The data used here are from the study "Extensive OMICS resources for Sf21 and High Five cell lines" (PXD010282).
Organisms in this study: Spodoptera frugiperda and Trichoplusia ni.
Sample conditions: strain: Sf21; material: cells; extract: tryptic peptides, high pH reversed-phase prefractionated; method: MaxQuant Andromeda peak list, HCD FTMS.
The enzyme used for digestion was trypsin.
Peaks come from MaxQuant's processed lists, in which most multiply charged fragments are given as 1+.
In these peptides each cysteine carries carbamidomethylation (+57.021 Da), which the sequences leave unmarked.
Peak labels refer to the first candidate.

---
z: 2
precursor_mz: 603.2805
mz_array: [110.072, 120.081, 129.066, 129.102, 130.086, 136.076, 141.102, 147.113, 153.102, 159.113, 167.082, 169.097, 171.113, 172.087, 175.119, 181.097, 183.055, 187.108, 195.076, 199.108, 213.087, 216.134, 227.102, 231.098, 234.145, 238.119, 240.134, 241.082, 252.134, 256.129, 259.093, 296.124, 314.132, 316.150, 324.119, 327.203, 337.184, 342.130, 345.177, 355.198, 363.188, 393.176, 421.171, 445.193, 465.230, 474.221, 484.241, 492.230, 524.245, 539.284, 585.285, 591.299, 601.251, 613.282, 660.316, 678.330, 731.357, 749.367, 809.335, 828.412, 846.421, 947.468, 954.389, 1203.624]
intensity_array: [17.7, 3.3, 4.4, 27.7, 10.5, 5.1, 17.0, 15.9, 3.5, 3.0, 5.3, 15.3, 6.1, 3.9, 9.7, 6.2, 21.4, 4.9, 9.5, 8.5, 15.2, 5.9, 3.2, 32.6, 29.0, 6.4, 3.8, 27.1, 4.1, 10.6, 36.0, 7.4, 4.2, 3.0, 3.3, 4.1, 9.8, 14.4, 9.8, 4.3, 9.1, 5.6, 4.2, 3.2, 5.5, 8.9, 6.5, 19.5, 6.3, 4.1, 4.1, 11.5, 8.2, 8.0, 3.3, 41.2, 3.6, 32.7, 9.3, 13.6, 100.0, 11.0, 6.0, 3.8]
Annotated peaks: 147.113 y1, 234.145 y2, 363.188 y3, 492.230 y4, 591.299 y5, 678.330 y6, 749.367 y7, 846.421 y8, 947.468 y9, 259.093 b2, 129.102 y1-H2O, 130.086 y1-NH3, 216.134 y2-H2O, 345.177 y3-H2O, 474.221 y4-H2O, 660.316 y6-H2O, 731.357 y7-H2O, 828.412 y8-H2O, 465.230 y9-H2O^2+, 241.082 b2-H2O, 342.130 b3-H2O, 231.098 a2, 141.102 internal-PA-CO, 159.113 internal-SV-CO, 169.097 internal-PA, 171.113 internal-TP-CO, 181.097 internal-TP-H2O, 187.108 internal-SV, 199.108 internal-TP, 238.119 internal-PAS-H2O, 256.129 internal-PAS, 316.150 internal-SVE, 355.198 internal-PASV, 445.193 internal-SVEE, 484.241 internal-PASVE, 613.282 internal-PASVEE
Match: EETPASVEESK
Chance of being right: 99%
Elemental formula: C49H80N12O23 | Explained intensity: 75% | Bond coverage: 9 of 10 | Measured neutral mass: 1204.546 Da | Order not shown by the fragments: none